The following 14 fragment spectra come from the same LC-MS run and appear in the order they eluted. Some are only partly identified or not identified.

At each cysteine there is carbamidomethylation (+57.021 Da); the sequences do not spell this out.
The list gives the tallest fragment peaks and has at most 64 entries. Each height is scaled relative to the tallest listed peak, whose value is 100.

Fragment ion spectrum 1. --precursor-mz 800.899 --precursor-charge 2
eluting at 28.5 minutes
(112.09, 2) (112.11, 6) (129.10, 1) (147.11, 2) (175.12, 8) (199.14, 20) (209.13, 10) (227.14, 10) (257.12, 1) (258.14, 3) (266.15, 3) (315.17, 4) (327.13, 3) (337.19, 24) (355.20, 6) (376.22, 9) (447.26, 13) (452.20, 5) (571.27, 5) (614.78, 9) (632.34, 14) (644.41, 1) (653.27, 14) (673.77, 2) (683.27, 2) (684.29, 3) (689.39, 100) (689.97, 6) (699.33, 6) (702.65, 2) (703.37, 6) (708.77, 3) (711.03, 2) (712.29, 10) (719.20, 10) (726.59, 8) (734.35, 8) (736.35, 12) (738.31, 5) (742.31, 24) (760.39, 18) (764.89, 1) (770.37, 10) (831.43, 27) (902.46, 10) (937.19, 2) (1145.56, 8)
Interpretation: (+26)-ISQTDQAAGAGQATQK
P(correct): 90%
Lower-ranked matches: none close
Backbone bonds with an ion: 12 of 15 | Order not fixed by the main ion series: I1-S2, G11-Q12, T14-Q15
Ions assigned:
ion	m/z
y1	147.11
y3	376.22
y4	447.26
y6	632.34
y7	703.37
y8	760.39
y9	831.43
y10	902.46
y12	1145.56
b2	227.14
b3	355.20
b5	571.27
b6	699.33
b7	770.37
y1-H2O	129.10
y2-NH3	258.14
b2-H2O	209.13
b3-H2O	337.19
a1	112.11
a2	199.14
int AGQ	257.12

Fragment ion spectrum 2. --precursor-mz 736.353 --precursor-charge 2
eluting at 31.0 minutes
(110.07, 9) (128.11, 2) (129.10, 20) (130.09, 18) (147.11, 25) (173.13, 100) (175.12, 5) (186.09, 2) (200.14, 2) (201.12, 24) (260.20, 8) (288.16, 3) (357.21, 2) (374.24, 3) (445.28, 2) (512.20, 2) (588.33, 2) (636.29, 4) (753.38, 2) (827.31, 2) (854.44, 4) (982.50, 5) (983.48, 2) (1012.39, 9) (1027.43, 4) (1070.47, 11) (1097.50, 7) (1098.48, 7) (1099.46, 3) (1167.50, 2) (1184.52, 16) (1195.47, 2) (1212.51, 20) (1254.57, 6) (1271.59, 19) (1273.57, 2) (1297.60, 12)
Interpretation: not identified

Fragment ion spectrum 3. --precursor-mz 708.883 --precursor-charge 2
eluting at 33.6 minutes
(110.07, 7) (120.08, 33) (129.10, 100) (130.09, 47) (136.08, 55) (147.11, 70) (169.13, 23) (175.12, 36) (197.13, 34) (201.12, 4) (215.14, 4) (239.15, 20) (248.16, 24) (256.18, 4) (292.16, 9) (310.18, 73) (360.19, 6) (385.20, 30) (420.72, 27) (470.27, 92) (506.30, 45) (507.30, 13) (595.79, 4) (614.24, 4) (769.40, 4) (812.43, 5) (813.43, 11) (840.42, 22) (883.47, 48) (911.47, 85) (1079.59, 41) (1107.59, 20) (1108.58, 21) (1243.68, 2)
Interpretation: VRVN(deam)GQNAAPVYK
P(correct): 95%
Lower-ranked matches: none close
Backbone bonds with an ion: 7 of 12 | Order not fixed by the main ion series: V1-R2, V3-N4, G5-N7, P10-V11
Ions assigned:
ion	m/z
y1	147.11
y2	310.18
y4	506.30
b2	256.18
b4	470.27
b7	769.40
b7++	385.20
b8	840.42
b8++	420.72
b9	911.47
b11	1107.59
y1-H2O	129.10
y1-NH3	130.09
y2-H2O	292.16
b2-NH3	239.15
a9	883.47
a11	1079.59
int PV-CO	169.13
int PV	197.13
int PVY	360.19
imm Y	136.08

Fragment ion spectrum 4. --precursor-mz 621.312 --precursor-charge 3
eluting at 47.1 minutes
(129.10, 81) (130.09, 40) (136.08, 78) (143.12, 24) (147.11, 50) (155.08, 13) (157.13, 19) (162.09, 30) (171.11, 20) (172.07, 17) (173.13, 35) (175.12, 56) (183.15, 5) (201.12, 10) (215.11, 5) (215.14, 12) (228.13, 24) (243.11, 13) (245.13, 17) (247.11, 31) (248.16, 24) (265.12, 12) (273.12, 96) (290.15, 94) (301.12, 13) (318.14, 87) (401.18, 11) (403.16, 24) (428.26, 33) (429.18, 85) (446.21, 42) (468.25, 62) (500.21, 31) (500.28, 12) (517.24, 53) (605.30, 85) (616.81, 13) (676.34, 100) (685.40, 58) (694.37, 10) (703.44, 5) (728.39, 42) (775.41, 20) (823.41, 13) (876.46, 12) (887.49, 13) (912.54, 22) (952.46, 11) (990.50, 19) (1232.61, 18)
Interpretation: (+26)-QYQALGGGANTVAHGYTK
P(correct): 90%
Lower-ranked matches: none close
Backbone bonds with an ion: 13 of 17 | Protein: Aquaporin PIP1-1 (PIP1-1, P61837) | Order not fixed by the main ion series: G6-A9, G15-Y16
Ions assigned:
ion	m/z
y1	147.11
y2	248.16
y4	468.25
y5	605.30
y6	676.34
y7	775.41
y8	876.46
y9	990.50
y13	1232.61
y13++	616.81
b1	155.08
b2	318.14
b3	446.21
b4	517.24
y1-H2O	129.10
y1-NH3	130.09
b2-NH3	301.12
b3-NH3	429.18
b4-NH3	500.21
a2	290.15
int LG-CO	143.12
int LG	171.11
int GGG	172.07
int TV-CO	173.13
int TV	201.12
int LGG	228.13
int GAN	243.11
int YT-H2O	247.11
int YT	265.12
imm Y	136.08

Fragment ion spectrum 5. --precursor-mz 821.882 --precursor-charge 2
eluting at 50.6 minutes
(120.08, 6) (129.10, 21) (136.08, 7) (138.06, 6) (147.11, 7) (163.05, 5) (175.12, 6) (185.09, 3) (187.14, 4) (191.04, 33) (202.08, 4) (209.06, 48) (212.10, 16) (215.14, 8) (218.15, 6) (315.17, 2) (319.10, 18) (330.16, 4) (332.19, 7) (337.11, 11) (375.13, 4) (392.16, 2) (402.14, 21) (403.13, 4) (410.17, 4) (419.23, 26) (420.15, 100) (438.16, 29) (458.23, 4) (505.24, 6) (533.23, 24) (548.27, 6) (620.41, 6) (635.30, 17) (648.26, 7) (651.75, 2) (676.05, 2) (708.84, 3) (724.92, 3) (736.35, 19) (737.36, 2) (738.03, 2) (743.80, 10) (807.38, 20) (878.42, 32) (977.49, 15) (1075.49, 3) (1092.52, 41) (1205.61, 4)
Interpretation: EGQTIDVAATSESNAK with a sodium ion in place of a proton (+21.982 Da); the site is not settled
P(correct): 90%
Lower-ranked matches: none close
Ions assigned:
ion	m/z
y1	147.11
y2	218.15
y3	332.19
y4	419.23
y5	548.27
y6	635.30
y7	736.35
y8	807.38
y9	878.42
y10	977.49
y11	1092.52
y12	1205.61
b2	209.06
b3	337.11
b4	438.16
y1-H2O	129.10
y3-NH3	315.17
y11-NH3	1075.49
y15-H2O++	737.36
b2-H2O	191.04
b3-H2O	319.10
b4-H2O	420.15
b5-H2O	533.23
b6-H2O	648.26
a4	410.17
int TI-CO	187.14
int SN	202.08
int TI	215.14
int TID	330.16
int QTID	458.23

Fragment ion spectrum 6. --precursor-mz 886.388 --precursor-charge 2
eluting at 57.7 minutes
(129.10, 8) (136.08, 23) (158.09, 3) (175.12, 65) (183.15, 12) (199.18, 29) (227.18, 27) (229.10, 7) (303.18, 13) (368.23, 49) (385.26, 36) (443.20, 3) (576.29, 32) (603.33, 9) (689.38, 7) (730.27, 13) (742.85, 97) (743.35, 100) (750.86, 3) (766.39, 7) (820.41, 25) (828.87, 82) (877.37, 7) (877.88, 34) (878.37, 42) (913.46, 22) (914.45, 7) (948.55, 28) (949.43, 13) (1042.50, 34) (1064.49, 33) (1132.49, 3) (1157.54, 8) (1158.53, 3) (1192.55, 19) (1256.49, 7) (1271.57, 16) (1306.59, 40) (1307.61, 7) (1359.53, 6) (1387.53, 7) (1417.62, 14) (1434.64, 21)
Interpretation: N(deam)GDGRNDEFYSMPLR
P(correct): 99%
Lower-ranked matches: none close
Backbone bonds with an ion: 9 of 14 | Order not fixed by the main ion series: G2-D3, G4-R5, N6-D7, S11-M12, P13-L14
Ions assigned:
ion	m/z
y1	175.12
y3	385.26
y5	603.33
y6	766.39
y7	913.46
y8	1042.50
y10	1271.57
y12++	742.85
y14++	828.87
b7	730.27
b12	1387.53
y1-NH3	158.09
y3-NH3	368.23
a12	1359.53
prec-NH3++	877.88
int MP	229.10
int DGRN	443.20
imm Y	136.08
y12++ isotope	743.35
prec-NH3++ isotope	878.37

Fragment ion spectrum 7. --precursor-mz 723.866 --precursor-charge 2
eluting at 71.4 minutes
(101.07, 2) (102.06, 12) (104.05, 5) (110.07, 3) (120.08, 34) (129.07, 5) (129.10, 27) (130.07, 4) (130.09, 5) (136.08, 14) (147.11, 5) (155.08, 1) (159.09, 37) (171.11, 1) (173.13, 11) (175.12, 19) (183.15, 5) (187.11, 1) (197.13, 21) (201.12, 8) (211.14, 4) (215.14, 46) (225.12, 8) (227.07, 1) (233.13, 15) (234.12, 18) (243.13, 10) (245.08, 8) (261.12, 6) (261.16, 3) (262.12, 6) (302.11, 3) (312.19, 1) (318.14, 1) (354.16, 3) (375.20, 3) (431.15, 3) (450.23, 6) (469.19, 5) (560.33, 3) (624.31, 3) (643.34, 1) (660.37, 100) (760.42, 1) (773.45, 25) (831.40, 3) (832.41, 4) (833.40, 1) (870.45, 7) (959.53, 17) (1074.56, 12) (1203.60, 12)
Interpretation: EIEDWLPITSSR selected as M+1
P(correct): 99%
Lower-ranked matches: none close
Backbone bonds with an ion: 7 of 11 | Protein: Lysine histidine transporter 1 (LHT1, Q9FKS8) | Order not fixed by the main ion series: E1-I2, P7-I8, T9-S11
Ions assigned:
ion	m/z
y1	175.12
y4	450.23
y6	660.37
y7	773.45
y8	959.53
y9	1074.56
y10	1203.60
b2	243.13
y6-NH3	643.34
b2-H2O	225.12
b3-H2O	354.16
b4-H2O	469.19
a1	102.06
a2	215.14
int LP-CO	183.15
int LP	211.14
int ED-H2O	227.07
int ED	245.08
int DW	302.11
int PIT	312.19
int EDW	431.15
imm W	159.09

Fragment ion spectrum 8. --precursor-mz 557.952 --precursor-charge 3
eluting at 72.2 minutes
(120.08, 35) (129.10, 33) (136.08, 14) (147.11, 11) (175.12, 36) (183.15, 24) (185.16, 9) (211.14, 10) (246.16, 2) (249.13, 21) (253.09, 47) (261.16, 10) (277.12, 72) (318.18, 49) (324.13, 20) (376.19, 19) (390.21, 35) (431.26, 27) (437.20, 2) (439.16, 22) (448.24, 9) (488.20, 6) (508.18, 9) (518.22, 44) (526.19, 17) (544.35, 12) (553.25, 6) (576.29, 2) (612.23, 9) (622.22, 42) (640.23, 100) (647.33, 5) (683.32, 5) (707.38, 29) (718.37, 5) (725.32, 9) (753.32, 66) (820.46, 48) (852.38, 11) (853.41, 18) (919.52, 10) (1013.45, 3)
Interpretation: DHADSNIVIM(diox)LIGNK
P(correct): 90%
Lower-ranked matches: none close
Backbone bonds with an ion: 13 of 14 | Order not fixed by the main ion series: D1-H2
Ions assigned:
ion	m/z
y1	147.11
y2	261.16
y3	318.18
y4	431.26
y5	544.35
y6	707.38
y7	820.46
y8	919.52
b2	253.09
b3	324.13
b4	439.16
b5	526.19
b6	640.23
b7	753.32
b8	852.38
y1-H2O	129.10
b5-H2O	508.18
b6-H2O	622.22
a6	612.23
a7	725.32
int IM(diox)-CO	249.13
int IM(diox)	277.12
int VIM(diox)	376.19
int IM(diox)L	390.21

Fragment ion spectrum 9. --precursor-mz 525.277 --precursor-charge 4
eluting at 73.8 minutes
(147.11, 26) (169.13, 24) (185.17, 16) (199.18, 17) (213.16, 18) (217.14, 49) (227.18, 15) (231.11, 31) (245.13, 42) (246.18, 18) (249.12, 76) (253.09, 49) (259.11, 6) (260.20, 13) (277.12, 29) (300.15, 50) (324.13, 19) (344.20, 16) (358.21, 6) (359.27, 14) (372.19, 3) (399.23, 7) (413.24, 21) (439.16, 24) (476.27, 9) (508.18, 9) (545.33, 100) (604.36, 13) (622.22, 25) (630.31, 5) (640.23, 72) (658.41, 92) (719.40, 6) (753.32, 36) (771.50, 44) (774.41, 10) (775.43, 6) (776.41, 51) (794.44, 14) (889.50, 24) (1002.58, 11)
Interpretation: DHADSNIVIMLIGN(deam)KTDLK
P(correct): 99%
Lower-ranked matches: none close
Backbone bonds with an ion: 13 of 18 | Order not fixed by the main ion series: D1-H2, S5-N6, V8-M10, T16-D17
Ions assigned:
ion	m/z
y1	147.11
y2	260.20
y4	476.27
y5	604.36
y6	719.40
y7	776.41
y8	889.50
y9	1002.58
b2	253.09
b3	324.13
b4	439.16
b6	640.23
b7	753.32
b5-H2O	508.18
b6-H2O	622.22
int VIM	344.20
int IML	358.21
int LIGN(deam)	399.23

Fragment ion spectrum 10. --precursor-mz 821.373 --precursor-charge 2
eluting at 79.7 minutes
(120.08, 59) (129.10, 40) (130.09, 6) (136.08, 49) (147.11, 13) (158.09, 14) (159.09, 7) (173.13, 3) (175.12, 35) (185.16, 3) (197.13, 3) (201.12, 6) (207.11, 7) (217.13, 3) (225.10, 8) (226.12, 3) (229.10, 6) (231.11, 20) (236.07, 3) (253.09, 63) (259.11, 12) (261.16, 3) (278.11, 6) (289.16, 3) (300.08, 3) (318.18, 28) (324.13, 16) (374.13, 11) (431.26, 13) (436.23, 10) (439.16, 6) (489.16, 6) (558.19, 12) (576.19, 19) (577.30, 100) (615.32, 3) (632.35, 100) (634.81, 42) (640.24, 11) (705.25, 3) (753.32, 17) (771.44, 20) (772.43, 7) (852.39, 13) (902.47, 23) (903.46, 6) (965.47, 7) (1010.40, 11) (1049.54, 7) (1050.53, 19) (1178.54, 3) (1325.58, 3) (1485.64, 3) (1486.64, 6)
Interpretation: Q(-nh3)FDDSFMRPVFGGR
P(correct): 40%
Lower-ranked matches: none close
Ions assigned:
ion	m/z
y1	175.12
y3	289.16
y4	436.23
y6	632.35
y10++	577.30
y11++	634.81
b2	259.11
b3	374.13
b4	489.16
b5	576.19
b8	1010.40
y1-NH3	158.09
y6-NH3	615.32
y7-NH3	771.44
y8-NH3	902.47
y9-NH3	1049.54
b5-H2O	558.19
b6-H2O	705.25
a2	231.11
int PV	197.13
imm F	120.08

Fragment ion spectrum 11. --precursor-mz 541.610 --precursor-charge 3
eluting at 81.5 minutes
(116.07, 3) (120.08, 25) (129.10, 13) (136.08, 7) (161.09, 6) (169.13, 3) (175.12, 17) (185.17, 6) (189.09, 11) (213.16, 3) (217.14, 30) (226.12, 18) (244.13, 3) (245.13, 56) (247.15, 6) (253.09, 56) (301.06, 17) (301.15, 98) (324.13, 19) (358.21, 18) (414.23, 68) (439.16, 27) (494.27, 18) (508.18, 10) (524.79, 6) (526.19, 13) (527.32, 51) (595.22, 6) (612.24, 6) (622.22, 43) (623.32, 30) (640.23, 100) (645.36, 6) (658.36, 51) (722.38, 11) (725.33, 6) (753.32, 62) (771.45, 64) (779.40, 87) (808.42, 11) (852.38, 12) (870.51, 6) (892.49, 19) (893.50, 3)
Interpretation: DHADSNIVIMLIGN(-nh3)K
P(correct): 75%
Lower-ranked matches: none close
Ions assigned:
ion	m/z
y2	244.13
y3	301.15
y4	414.23
y5	527.32
y6	658.36
y7	771.45
y8	870.51
b2	253.09
b3	324.13
b4	439.16
b5	526.19
b6	640.23
b7	753.32
b8	852.38
y1-H2O	129.10
y2-H2O	226.12
b5-H2O	508.18
b6-H2O	622.22
a7	725.33
int IV-CO	185.17
int IV	213.16
int IM-CO	217.14
int IM	245.13
int IML	358.21

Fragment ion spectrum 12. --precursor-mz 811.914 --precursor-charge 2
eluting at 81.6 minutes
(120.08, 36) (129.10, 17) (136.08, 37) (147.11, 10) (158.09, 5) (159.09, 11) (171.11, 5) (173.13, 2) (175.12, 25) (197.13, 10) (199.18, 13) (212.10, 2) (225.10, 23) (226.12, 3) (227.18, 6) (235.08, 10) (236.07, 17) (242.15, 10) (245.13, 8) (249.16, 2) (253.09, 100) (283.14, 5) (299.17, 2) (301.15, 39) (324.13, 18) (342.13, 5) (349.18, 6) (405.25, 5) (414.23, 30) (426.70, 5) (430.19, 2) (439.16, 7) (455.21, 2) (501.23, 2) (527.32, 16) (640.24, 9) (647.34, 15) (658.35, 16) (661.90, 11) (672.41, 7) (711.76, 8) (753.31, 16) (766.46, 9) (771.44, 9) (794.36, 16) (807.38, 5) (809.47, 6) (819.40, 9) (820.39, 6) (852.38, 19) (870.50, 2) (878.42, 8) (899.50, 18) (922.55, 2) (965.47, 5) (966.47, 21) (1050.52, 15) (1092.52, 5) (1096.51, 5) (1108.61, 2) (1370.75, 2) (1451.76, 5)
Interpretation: DHADSNIVIMLIGN(-nh3)K
P(correct): 75%
Lower-ranked matches: none close
Ions assigned:
ion	m/z
y1	147.11
y3	301.15
y4	414.23
y5	527.32
y6	658.35
y7	771.44
y13	1370.75
b2	253.09
b3	324.13
b4	439.16
b6	640.24
b7	753.31
b8	852.38
b8++	426.70
b9	965.47
b10	1096.51
y1-H2O	129.10
y2-H2O	226.12
y3-H2O	283.14
b2-H2O	235.08
a2	225.10
int IG	171.11
int LI-CO	199.18
int LI	227.18
int DSNI	430.19

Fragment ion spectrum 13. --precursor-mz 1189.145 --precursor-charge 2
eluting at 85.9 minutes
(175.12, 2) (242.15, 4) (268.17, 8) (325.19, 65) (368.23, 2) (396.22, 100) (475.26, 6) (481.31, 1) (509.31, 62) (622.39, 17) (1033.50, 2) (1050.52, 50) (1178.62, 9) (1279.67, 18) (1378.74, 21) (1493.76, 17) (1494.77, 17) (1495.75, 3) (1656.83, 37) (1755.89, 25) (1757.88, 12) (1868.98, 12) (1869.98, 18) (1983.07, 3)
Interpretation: (+26)-GALGALLVYDVTKPTTFENVSR
P(correct): 90%
Lower-ranked matches: none close
Backbone bonds with an ion: 13 of 21 | Order not fixed by the main ion series: G1-L3, P14-E18, N19-S21
Ions assigned:
ion	m/z
y1	175.12
y4	475.26
y9	1050.52
y10	1178.62
y11	1279.67
y12	1378.74
y13	1493.76
y14	1656.83
y15	1755.89
y16	1868.98
b3	268.17
b4	325.19
b5	396.22
b6	509.31
b7	622.39
y9-NH3	1033.50
a5	368.23
a6	481.31
int ALG	242.15
y13 isotope	1494.77
y16 isotope	1869.98

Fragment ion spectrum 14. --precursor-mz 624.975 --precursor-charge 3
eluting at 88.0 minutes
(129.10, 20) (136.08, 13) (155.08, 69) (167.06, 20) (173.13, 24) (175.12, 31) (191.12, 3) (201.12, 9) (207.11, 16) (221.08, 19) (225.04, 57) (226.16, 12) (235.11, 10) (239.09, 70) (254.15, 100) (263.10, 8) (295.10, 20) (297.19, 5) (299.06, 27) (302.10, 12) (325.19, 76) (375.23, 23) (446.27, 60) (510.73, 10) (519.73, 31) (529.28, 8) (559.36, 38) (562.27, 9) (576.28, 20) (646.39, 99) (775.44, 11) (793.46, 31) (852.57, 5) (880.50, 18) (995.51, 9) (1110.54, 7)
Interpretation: (+26)-AGVAFGSFDDSFSLASLR
P(correct): 90%
Lower-ranked matches: none close
Backbone bonds with an ion: 13 of 17 | Order not fixed by the main ion series: A1-G2, F5-G6, S7-F8, S16-L17
Ions assigned:
ion	m/z
y1	175.12
y3	375.23
y4	446.27
y5	559.36
y6	646.39
y7	793.46
y8	880.50
y9	995.51
y10	1110.54
b2	155.08
b3	254.15
b4	325.19
b6	529.28
a3	226.16
a4	297.19
int SL-CO	173.13
int SL	201.12
int SF-CO	207.11
int SF	235.11
int FD	263.10

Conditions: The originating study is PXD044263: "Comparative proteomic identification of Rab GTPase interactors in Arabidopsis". Species of origin: Arabidopsis thaliana. Sample conditions: strain: Col-0; material: roots; treatment: naphthyl acetic acid; dose: 5 µM; time: 3 days after treatment (17 days growth); medium: 0.3x Murashige and Skoog, 1% sucrose, liquid; extract: anti-GFP co-immunoprecipitation of crosslinked microsomes. Digest: trypsin. The mass spectrometer was Q Exactive.